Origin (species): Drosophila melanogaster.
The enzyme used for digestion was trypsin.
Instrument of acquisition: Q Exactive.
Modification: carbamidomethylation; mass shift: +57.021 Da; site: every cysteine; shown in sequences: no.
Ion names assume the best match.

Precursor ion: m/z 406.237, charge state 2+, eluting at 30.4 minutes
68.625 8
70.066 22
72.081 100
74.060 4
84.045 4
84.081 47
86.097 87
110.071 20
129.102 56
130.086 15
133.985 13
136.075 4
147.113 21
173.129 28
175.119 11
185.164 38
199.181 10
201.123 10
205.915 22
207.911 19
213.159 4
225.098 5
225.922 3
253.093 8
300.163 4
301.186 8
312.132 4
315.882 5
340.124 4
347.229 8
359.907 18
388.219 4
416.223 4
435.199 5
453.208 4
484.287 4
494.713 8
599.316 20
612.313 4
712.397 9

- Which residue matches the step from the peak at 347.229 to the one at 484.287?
  The residue mass of histidine (H) is 137.059, which matches the gap of 137.058.

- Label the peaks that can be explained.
  - immonium V, 72.081
- immonium L/I, 86.097
- y1-H2O+, 129.102
- immonium K-NH3, 84.081
- a2+, 185.164
- internal SL-CO, 173.129
- y1+, 147.113
- immonium H, 110.071
- y5+, 599.316
- y1-NH3+, 130.086
- internal SL, 201.123
- y6+, 712.397
- y3+, 347.229
- internal DH, 253.093
- internal HS, 225.098
- y4+, 484.287
- internal DHS, 340.124
- b2+, 213.159
- internal LDHS, 453.208
- y5++, 300.163

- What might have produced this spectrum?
  1) VLDHSLK (almost certain)

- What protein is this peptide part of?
  Isoform A of Tropomyosin-1, isoforms 9A/A/B (Tm1, P06754-2), residues 195 to 201 (shared; other genes: 1).

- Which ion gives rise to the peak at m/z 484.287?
  m/z 484.287 is due to y4+, that is, the last 4 residues (HSLK), charge 1+.

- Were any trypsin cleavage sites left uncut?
  No.

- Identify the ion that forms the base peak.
  At m/z 72.081: immonium V, corresponding to the immonium ion of valine.